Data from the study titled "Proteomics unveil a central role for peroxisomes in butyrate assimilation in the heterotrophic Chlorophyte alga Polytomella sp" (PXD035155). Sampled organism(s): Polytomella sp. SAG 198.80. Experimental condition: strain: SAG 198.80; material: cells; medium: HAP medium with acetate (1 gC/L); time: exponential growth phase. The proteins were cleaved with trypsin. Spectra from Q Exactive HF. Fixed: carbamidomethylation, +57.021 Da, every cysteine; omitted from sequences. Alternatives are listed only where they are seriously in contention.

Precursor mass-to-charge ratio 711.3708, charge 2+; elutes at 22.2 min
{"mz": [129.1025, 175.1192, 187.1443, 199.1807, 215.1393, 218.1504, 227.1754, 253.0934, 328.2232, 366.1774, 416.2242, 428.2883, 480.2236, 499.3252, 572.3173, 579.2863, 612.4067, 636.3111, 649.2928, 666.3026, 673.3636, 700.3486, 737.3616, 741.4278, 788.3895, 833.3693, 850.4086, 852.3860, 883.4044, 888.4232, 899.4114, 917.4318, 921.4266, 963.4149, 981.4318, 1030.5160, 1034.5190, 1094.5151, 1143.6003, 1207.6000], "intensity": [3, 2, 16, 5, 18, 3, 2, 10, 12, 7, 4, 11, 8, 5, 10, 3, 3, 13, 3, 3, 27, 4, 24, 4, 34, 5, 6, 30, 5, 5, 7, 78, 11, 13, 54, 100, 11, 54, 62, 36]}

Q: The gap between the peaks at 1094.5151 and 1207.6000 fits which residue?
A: The difference is 113.0849, which corresponds to leucine or isoleucine (L/I), residue mass 113.0841.

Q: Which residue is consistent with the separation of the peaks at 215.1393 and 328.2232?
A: With a residue mass of 113.0841, leucine or isoleucine (L/I) matches the gap of 113.0839.

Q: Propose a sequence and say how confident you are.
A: TIIIEDTGVGM(+15.99)TR 99%

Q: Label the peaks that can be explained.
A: 175.1192: y(1), 480.2236: y(4), 579.2863: y(5), 636.3111: y(6), 737.3616: y(7), 852.3860: y(8), 981.4318: y(9), 1094.5151: y(10), 1207.6000: y(11), 215.1393: b(2), 328.2232: b(3), 416.2242: y(4)-CH4SO, 572.3173: y(6)-CH4SO, 673.3636: y(7)-CH4SO, 788.3895: y(8)-CH4SO, 917.4318: y(9)-CH4SO, 963.4149: y(9)-H2O, 1030.5160: y(10)-CH4SO, 1143.6003: y(11)-CH4SO, 187.1443: a(2)

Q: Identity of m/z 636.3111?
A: The peak at m/z 636.3111 is assigned to y(6), which represents the last 6 residues (GVGMTR), charge 1+.

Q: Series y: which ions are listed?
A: y1, y4, y5, y6, y7, y8, y9, y10 and y11.